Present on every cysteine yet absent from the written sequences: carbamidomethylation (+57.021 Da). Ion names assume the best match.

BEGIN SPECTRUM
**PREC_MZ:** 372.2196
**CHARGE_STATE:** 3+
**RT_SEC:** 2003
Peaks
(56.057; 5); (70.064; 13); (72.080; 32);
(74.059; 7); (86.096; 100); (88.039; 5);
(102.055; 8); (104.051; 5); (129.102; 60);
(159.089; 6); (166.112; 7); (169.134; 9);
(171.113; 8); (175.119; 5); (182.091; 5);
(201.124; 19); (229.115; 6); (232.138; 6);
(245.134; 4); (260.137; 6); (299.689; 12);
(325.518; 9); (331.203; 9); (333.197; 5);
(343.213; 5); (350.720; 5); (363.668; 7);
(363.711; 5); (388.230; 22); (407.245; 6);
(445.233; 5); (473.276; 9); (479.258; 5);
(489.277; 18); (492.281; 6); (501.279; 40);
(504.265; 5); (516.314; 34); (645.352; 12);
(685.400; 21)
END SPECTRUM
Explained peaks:
| m/z | ion |
|---|---|
| 175.119 | y_1 |
| 232.138 | y_2 |
| 331.203 | y_3 |
| 388.230 | y_4 |
| 489.277 | y_5 |
| 685.400 | y_7 |
| 407.245 | y_8(2+) |
| 501.279 | y_10(2+) |
| 171.113 | b_2 |
| 492.281 | y_10-H2O(2+) |
| 201.124 | VT internal |
| 70.064 | P immonium |
| 72.080 | V immonium |
| 74.059 | T immonium |
| 86.096 | L/I immonium |
| 104.051 | M immonium |
Suggested sequence: LGMKPVTGVGR, probability 99%
Theoretical neutral mass: 1113.6328 Da | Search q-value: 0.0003 | Precursor neutral mass: 1113.637 Da | Residues whose order the peaks leave open: P5-V6

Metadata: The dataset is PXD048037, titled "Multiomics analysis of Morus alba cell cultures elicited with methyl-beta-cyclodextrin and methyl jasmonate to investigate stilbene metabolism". Sample species: Morus alba. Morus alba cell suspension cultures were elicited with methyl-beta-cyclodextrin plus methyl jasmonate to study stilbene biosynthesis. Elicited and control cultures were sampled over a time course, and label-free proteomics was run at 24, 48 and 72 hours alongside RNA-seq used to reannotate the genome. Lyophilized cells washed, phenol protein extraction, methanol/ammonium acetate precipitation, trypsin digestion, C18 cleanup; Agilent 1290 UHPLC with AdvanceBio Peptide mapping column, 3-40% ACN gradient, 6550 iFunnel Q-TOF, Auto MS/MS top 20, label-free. Experimental condition: material: suspension culture cells; extract: total protein, phenol extraction, tryptic digest. Peptides were produced with trypsin as the protease. Acquisition: CID on 6550 iFunnel Q-TOF LC/MS.